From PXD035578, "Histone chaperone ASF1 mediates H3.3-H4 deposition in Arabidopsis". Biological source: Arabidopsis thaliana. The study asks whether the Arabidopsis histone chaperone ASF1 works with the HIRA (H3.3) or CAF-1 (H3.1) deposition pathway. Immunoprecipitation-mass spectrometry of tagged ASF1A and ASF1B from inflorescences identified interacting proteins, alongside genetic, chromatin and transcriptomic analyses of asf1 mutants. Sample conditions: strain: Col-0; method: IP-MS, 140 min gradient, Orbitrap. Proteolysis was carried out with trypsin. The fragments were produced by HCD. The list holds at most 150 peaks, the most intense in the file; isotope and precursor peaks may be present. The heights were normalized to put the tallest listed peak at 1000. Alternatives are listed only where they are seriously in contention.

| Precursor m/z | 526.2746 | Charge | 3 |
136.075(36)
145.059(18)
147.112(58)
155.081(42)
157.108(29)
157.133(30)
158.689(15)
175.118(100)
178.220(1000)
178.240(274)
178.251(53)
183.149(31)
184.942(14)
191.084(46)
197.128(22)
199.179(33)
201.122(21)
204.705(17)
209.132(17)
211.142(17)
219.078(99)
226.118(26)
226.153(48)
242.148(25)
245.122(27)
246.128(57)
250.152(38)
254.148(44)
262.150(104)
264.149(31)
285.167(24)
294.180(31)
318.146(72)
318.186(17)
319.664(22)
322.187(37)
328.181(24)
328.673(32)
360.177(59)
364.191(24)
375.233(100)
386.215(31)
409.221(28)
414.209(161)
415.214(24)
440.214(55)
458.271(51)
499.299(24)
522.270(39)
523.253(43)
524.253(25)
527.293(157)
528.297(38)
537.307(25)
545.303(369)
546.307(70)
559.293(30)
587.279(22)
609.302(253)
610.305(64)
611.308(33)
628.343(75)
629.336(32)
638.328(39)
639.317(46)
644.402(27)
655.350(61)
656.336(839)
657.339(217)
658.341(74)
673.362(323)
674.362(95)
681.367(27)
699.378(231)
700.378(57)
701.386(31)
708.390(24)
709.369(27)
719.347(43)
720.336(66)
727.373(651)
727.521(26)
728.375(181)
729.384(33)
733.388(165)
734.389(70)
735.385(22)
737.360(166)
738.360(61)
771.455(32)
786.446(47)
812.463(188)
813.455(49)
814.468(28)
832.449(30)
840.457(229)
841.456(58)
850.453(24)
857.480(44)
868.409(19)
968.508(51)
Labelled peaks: 175.118 [y1], 262.150 [y2], 375.233 [y3], 522.270 [y4], 609.302 [y5], 737.360 [y6], 850.453 [y7], 285.167 [b2], 414.209 [b3], 264.149 [b4 2+], 656.336 [b5], 328.673 [b5 2+], 727.373 [b6], 364.191 [b6 2+], 840.457 [b7], 968.508 [b8], 157.108 [y1-H2O], 245.122 [y2-NH3], 458.271 [y4-CH4SO], 545.303 [y5-CH4SO], 673.362 [y6-CH4SO], 719.347 [y6-H2O], 720.336 [y6-NH3], 360.177 [y6-H2O 2+], 786.446 [y7-CH4SO], 857.480 [y8-CH4SO], 638.328 [b5-H2O], 639.317 [b5-NH3], 319.664 [b5-H2O 2+], 709.369 [b6-H2O], 386.215 [a3], 628.343 [a5], 699.378 [a6], 812.463 [a7], 201.122 [internal-IS], 242.148 [internal-LQ], 415.214 [b3 iso1], 546.307 [y5-CH4SO iso1], 610.305 [y5 iso1], 611.308 [y5 iso2], 657.339 [b5 iso1], 658.341 [b5 iso2], 674.362 [y6-CH4SO iso1], 700.378 [a6 iso1], 701.386 [a6 iso2], 728.375 [b6 iso1], 729.384 [b6 iso2], 738.360 [y6 iso1], 841.456 [b7 iso1]
Top hit: RQEIEALQSM(ox)ISR
Reliability: very high
Could also be: -
Chemical formula: C64H113N21O23S
Calculated mass: 1575.8039 Da
Bonds covered: 11 of 12
Residues the ladder does not order: R1-Q2